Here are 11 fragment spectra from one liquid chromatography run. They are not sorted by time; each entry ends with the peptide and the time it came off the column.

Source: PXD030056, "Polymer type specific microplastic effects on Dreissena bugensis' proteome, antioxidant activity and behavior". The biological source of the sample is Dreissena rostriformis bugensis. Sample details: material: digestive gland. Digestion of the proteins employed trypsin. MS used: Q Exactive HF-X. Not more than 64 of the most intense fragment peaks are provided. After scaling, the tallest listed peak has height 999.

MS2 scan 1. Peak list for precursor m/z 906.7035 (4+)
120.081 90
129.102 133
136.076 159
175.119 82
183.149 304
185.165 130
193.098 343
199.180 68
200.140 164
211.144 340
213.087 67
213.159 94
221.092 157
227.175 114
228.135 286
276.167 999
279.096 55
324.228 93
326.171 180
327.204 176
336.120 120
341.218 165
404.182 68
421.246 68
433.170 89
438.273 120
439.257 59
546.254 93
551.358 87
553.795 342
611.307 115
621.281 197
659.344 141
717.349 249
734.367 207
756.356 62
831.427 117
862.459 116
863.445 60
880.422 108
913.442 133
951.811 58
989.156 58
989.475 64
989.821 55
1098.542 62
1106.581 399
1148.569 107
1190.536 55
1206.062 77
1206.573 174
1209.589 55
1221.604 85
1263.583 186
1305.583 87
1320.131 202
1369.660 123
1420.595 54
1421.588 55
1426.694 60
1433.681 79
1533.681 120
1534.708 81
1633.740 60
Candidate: GYDPLLNLVLDDTTEFLRDPDDPFKLTEDTR (almost certain, 99%)
Peak annotations: y2 (276.167); y9 (1106.581); a2 (193.098); y9²⁺ (553.795); int(PL) (211.144); int(PL-CO) (183.149); int(LN) (228.135); y12²⁺ (717.349); y6 (734.367); y22²⁺ (1320.131); y5 (621.281); y21²⁺ (1263.583); int(DPL) (326.171); int(NLV) (327.204); y20²⁺ iso1 (1206.573); int(LLN) (341.218); int(LN-CO) (200.140); imm(Y) (136.076); b2 (221.092); b6 (659.344); y23³⁺ (913.442); int(LV-CO) (185.165); y23²⁺ (1369.660); int(PLLN) (438.273); b3 (336.120); y7 (862.459); y10²⁺ (611.307); int(LL) (227.175); y22³⁺ (880.422); y19²⁺ (1148.569); int(LV) (213.159); b5 (546.254); int(PLL) (324.228); imm(F) (120.081); b4 (433.170); int(PLLNL) (551.358); y10 (1221.604); y1 (175.119); y12 (1433.681); y20²⁺ (1206.062); int(LL-CO) (199.180); int(DP) (213.087); b7-NH3 (756.356); int(DPLL) (439.257); y25³⁺ (989.156); int(YD) (279.096)
Recorded at 180.9 min

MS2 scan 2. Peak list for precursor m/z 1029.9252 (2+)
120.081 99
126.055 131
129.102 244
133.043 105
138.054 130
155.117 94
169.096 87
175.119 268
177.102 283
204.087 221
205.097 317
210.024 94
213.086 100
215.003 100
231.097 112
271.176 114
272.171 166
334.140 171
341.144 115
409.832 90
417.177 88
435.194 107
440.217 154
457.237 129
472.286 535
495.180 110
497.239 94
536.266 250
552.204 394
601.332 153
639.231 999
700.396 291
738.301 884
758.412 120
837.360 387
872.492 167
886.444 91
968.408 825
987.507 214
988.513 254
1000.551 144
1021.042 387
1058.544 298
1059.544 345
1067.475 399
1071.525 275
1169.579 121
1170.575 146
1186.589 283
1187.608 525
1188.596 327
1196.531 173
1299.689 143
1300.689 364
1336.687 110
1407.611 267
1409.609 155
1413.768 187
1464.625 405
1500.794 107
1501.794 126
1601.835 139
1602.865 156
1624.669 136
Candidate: GFETC(+57.02)GPNEVMVVSGC(+57.02)C(+57.02)R (almost certain, 99%)
Peak annotations: y5 (639.231); y6 (738.301); y8 (968.408); y13 (1464.625); y9 (1067.475); y4 (552.204); y7 (837.360); b2 (205.097); a2 (177.102); y1 (175.119); y12 (1407.611); y10 (1196.531); b3 (334.140); y14 (1624.669); int(PNE) (341.144); int(ET) (231.097); y3 (495.180); b4 (435.194); imm(C(cam)) (133.043); int(ET-H2O) (213.086); imm(F) (120.081); b4-H2O (417.177)
Recorded at 91.0 min

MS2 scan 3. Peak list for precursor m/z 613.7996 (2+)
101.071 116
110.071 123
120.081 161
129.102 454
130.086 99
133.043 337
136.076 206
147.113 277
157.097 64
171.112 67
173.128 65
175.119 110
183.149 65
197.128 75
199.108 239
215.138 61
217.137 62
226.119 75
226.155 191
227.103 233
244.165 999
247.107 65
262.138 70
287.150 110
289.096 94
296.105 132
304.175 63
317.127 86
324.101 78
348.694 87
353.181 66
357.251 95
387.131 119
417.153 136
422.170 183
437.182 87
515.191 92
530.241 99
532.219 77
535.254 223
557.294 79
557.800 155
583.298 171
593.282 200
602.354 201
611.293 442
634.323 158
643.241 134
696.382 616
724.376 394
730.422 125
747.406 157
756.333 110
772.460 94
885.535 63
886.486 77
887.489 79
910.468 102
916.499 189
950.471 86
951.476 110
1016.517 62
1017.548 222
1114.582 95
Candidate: GVC(+57.02)YLVLC(+57.02)DK (almost certain, 99%)
Peak annotations: a2 (129.102); imm(C(cam)) (133.043); y1 (147.113); y4 (535.254); imm(Y) (136.076); y3 (422.170); y5 (634.323); y6 (747.406); y7 (910.468); y1-NH3 (130.086); int(C(+57.02)YL) (437.182); b3 (317.127); y2 (262.138); b2 (157.097)
Recorded at 89.0 min

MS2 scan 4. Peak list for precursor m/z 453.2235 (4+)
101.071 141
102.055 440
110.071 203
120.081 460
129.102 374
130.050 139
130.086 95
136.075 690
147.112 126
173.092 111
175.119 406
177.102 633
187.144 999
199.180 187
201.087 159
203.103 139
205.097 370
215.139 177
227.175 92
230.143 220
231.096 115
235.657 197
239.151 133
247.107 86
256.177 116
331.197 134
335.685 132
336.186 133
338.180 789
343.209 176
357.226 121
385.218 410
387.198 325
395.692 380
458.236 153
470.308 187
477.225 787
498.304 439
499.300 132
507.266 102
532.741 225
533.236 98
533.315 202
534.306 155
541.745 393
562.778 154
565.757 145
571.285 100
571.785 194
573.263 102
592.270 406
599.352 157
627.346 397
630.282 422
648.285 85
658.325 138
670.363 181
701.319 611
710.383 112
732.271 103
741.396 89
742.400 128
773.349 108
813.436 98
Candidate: VRELETEYDSEQRR (almost certain, 99%)
Peak annotations: y5²⁺ (338.180); y7²⁺ (477.225); imm(Y) (136.075); b2-NH3²⁺ (120.081); imm(E) (102.055); b4 (498.304); b3 (385.218); y9²⁺ (592.270); y1 (175.119); b5 (627.346); y8²⁺ (541.745); y6²⁺ (395.692); y8-H2O²⁺ (532.741); y3²⁺ (230.143); a4 (470.308); a5 (599.352); imm(Q) (101.071); int(ET-CO) (203.103); y5-NH3 (658.325); b2-NH3 (239.151); a3 (357.226); b2 (256.177); int(ET) (231.096); b6-H2O (710.383); y6-NH3 (773.349); y8-NH3²⁺ (533.236); y10-NH3²⁺ (648.285)
Recorded at 39.4 min

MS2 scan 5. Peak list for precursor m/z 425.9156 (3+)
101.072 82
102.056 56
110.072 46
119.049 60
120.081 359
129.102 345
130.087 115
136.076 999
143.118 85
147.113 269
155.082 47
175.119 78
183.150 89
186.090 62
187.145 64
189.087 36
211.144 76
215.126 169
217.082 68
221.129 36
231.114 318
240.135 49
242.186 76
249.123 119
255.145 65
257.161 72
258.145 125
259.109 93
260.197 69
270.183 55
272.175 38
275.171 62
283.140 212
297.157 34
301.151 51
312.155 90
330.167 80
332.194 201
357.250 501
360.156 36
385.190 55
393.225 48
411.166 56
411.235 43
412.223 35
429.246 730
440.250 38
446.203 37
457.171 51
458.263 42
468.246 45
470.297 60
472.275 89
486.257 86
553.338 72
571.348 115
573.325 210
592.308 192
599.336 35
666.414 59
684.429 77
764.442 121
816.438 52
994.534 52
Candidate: LKLDTIYPGQK (almost certain, 99%)
Peak annotations: imm(Y) (136.076); y4 (429.246); y1-H2O (129.102); y1 (147.113); int(PGQ) (283.140); y3 (332.194); y5 (592.308); y4²⁺ (215.126); y2-NH3 (258.145); y1-NH3 (130.087); b5 (571.348); int(LDT-H2O) (312.155); imm(Q) (101.072); int(LDT) (330.167); b6 (684.429); b2 (242.186); b5-H2O (553.338); y2-H2O (257.161); int(DT) (217.082); y2 (275.171); b4 (470.297); b6-H2O (666.414); int(PG) (155.082); y4-H2O (411.235); int(KLDT) (458.263); int(YPGQ) (446.203); int(DT-CO) (189.087); y4-NH3 (412.223)
Recorded at 70.5 min

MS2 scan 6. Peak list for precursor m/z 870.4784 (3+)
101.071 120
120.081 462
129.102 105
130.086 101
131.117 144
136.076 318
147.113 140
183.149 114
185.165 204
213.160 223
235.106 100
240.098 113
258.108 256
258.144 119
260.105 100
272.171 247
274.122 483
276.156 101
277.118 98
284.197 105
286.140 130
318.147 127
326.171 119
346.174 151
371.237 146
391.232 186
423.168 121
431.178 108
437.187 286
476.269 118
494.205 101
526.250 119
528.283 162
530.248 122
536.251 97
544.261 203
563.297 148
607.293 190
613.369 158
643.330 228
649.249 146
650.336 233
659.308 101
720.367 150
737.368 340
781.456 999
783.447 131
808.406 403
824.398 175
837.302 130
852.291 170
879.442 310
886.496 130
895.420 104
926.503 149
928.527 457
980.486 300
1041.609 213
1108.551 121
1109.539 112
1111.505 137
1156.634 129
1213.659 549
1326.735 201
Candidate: IVTDDVPIIM(+15.99)GLIGDLFPALEVPR (almost certain, 99%)
Peak annotations: y7 (781.456); y11 (1213.659); imm(F) (120.081); y8 (928.527); y2 (272.171); b6 (643.330); b2 (213.160); y9 (1041.609); a2 (185.165); b5 (544.261); y12 (1326.735); y7²⁺ (391.232); int(PIIM(+15.99)G) (528.283); y5 (613.369); y3 (371.237); int(IGD) (286.140); y10 (1156.634); int(IM(+15.99)G) (318.147); int(EVP) (326.171); b5-H2O (526.250); int(VTDD) (431.178); int(GLI) (284.197)
Recorded at 184.9 min

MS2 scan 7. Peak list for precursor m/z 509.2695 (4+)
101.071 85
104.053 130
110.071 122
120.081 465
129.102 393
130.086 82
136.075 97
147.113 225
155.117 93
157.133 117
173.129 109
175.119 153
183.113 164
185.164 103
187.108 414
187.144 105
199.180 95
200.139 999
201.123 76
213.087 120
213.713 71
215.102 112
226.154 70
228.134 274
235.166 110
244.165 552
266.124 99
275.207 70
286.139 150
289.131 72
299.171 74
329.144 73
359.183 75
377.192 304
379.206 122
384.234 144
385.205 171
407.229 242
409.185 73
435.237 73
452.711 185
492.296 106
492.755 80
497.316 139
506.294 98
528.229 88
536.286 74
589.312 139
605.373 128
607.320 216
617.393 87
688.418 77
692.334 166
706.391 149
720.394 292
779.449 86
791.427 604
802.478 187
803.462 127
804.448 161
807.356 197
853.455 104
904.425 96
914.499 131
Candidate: LNRLPAGGVGDMFVATC(+57.02)KK (almost certain, 99%)
Peak annotations: a2 (200.139); imm(F) (120.081); y1-H2O (129.102); b2 (228.134); y1 (147.113); y5 (607.320); y6 (706.391); b3 (384.234); b4 (497.316); y5-H2O (589.312); imm(M) (104.053); y7 (853.455); b8 (779.449); y1-NH3 (130.086); y8²⁺ (492.755); y4 (536.286); y3 (435.237); int(GVGD) (329.144); y2 (275.207)
Recorded at 77.3 min

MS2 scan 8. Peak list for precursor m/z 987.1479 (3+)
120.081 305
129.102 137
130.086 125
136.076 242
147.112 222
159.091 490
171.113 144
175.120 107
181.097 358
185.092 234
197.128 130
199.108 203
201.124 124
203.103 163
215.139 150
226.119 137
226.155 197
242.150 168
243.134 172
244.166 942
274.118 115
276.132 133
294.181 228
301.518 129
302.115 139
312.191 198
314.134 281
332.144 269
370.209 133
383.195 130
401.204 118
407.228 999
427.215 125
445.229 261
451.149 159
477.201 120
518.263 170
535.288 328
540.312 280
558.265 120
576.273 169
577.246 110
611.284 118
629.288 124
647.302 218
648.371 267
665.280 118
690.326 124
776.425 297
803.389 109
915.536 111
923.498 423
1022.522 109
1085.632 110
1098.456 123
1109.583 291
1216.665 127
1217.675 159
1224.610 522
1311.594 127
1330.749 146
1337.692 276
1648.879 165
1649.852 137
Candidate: TTELMASTM(+15.99)DITPTILDWFQIQYPK (almost certain, 99%)
Peak annotations: y3 (407.228); y2 (244.166); y9 (1224.610); imm(W) (159.091); y7 (923.498); int(TP-H2O) (181.097); y4 (535.288); imm(F) (120.081); y6 (776.425); y8 (1109.583); b3-H2O (314.134); y10 (1337.692); b3 (332.144); y5 (648.371); b4 (445.229); imm(Y) (136.076); b2-H2O (185.092); int(ITP-H2O) (294.181); y1 (147.112); b6 (647.302); int(TP) (199.108); int(ITP) (312.191); y2-H2O (226.155); int(EL) (243.134); y4-NH3 (518.263); b5 (576.273); int(QI) (242.150); y13 (1648.879); b2 (203.103); int(STM(+15.99)D) (451.149); int(IT) (215.139); int(TP-CO) (171.113); int(DW) (302.115); y1-H2O (129.102); int(FQ) (276.132); int(QIQ) (370.209); int(IT-H2O) (197.128); b12 (1311.594); y1-NH3 (130.086); b4-H2O (427.215); b6-H2O (629.288); int(TM(+15.99)DI) (477.201); b5-H2O (558.265); int(DW-CO) (274.118)
Recorded at 180.9 min

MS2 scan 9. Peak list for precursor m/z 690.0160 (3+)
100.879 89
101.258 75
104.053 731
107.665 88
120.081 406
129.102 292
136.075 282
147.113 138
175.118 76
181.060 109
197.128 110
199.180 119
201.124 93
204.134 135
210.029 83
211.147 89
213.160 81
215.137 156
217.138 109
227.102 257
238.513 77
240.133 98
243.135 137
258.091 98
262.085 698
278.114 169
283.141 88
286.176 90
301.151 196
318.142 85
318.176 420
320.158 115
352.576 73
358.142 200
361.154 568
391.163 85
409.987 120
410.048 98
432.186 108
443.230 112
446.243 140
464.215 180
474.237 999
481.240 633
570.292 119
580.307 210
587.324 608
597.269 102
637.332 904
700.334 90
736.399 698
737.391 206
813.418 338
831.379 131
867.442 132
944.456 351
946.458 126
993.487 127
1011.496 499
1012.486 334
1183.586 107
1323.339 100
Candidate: NM(+15.99)VIIPEMIGSMVGVYNGK (almost certain, 99%)
Peak annotations: b4 (474.237); y6 (637.332); imm(M) (104.053); b2 (262.085); y7 (736.399); y4 (481.240); b5 (587.324); b3 (361.154); y10 (1011.496); y3 (318.176); b8 (944.456); b7 (813.418); y1-H2O (129.102); imm(Y) (136.075); int(PE) (227.102); y5 (580.307); int(PEM) (358.142); y3-NH3 (301.151); y4-NH3 (464.215); int(YN) (278.114); a4 (446.243); y1 (147.113); y2 (204.134); y8 (867.442); y10-H2O (993.487); b5-NH3 (570.292); int(GVY) (320.158); b11-H2O (1183.586); int(VI) (213.160)
Recorded at 151.9 min

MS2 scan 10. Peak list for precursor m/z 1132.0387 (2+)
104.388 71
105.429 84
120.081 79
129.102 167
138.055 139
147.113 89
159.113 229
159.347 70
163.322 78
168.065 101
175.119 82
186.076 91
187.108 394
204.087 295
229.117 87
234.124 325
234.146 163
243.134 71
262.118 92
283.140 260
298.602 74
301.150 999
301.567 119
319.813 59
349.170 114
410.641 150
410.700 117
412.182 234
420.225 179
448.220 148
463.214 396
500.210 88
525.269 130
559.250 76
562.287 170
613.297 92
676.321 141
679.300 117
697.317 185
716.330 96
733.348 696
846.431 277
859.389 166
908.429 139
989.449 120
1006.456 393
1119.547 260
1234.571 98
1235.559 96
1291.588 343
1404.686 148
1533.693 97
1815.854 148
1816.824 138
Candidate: SVNFPANELGDIC(+57.02)IGNVNDSK (almost certain, 99%)
Peak annotations: b3 (301.150); y7 (733.348); y4 (463.214); b2 (187.108); y9 (1006.456); y12 (1291.588); int(NF-CO) (234.124); y8 (846.431); b3-H2O (283.140); y10 (1119.547); int(PANE) (412.182); a2 (159.113); a4 (420.225); y5 (562.287); y1-H2O (129.102); b8 (859.389); y2 (234.146); y17 (1815.854); y13 (1404.686); b4 (448.220); y6 (676.321); y17²⁺ (908.429); int(PANEL) (525.269); y9-NH3 (989.449); y3 (349.170); y11 (1234.571); y7-NH3 (716.330); int(NF) (262.118); y1 (147.113); int(DI) (229.117); imm(F) (120.081); int(EL) (243.134)
Recorded at 120.8 min

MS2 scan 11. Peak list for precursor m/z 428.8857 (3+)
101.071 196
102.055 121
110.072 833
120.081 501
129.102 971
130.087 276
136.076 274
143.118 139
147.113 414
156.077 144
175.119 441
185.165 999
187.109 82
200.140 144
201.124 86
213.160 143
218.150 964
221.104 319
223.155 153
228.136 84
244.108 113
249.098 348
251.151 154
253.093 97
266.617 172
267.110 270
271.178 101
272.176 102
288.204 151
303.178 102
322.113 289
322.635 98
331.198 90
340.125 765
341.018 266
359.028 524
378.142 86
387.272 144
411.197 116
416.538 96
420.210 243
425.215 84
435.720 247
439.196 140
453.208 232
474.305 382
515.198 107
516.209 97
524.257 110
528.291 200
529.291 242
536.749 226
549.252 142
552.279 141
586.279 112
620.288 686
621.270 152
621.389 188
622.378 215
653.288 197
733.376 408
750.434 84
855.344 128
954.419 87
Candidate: LVSDHIAESDAK (almost certain, 99%)
Peak annotations: a2 (185.165); y1-H2O (129.102); y2 (218.150); imm(H) (110.072); int(SDH) (340.125); y6 (620.288); y1 (147.113); y7 (733.376); int(SDH-H2O) (322.113); y1-NH3 (130.087); y8²⁺ (435.720); y4 (420.210); int(SDHI) (453.208); y10²⁺ (536.749); y5-NH3²⁺ (266.617); y2-H2O (200.140); b2 (213.160); y5 (549.252); b5 (552.279); int(VSDH) (439.196); imm(E) (102.055); y11²⁺ (586.279); y2-NH3 (201.124)
Recorded at 39.4 min